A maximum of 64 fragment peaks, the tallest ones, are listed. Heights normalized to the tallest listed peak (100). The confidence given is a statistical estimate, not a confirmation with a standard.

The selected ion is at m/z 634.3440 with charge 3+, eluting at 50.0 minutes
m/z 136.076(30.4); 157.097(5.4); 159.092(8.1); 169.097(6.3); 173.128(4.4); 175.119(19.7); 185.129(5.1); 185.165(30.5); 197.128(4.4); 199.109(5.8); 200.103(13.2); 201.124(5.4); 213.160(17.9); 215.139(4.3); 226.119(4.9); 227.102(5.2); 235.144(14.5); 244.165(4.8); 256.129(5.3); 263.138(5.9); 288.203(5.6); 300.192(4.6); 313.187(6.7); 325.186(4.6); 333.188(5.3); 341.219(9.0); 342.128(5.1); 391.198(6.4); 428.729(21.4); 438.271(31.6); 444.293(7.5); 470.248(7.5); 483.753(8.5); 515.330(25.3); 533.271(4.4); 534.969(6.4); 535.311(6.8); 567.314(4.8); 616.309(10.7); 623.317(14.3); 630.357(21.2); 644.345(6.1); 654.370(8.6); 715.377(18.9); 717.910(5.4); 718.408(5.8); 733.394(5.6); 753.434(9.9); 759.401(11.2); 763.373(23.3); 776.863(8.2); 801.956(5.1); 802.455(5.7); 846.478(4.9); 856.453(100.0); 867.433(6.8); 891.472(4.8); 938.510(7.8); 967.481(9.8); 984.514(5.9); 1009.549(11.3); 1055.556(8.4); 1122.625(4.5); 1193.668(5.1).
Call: YVQAATVLAQPEDAGVLR (high, 99%)
Precursor mass error: +2.5 ppm
Intensity explained: 66%
Backbone bonds with an ion: 13 of 17
Source protein: Phosphoribosylformylglycinamidine synthase subunit PurL (purL, Q0RB35)
Position in protein: 485-502
Organism: Frankia alni
Measured neutral mass: 1900.010 Da
Labelled peaks: {"856.453": "y8", "185.165": "internal VL-CO", "136.076": "immonium Y", "515.330": "y5", "428.729": "y8(2+)", "630.357": "y6", "175.119": "y1", "715.377": "b7-H2O", "213.160": "internal VL", "235.144": "a2", "200.103": "internal QA", "759.401": "y7", "616.309": "b6-H2O", "967.481": "y9-NH3", "341.219": "internal AGVL", "483.753": "y9-H2O(2+)", "1055.556": "y10", "444.293": "y4", "313.187": "internal LAQ", "391.198": "b3", "263.138": "b2", "984.514": "y9", "199.109": "internal PE-CO", "733.394": "b7", "288.203": "y2", "157.097": "internal GV", "201.124": "internal TV", "227.102": "internal PE", "185.129": "internal LA", "342.128": "internal PED", "846.478": "b8", "226.119": "internal QP", "173.128": "internal TV-CO", "533.271": "b5"}

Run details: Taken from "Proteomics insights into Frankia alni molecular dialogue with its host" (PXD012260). Sample species: Frankia alni ACN14a. The sample: strain: ACN14a. Proteins were digested with trypsin. Instrument = Q Exactive.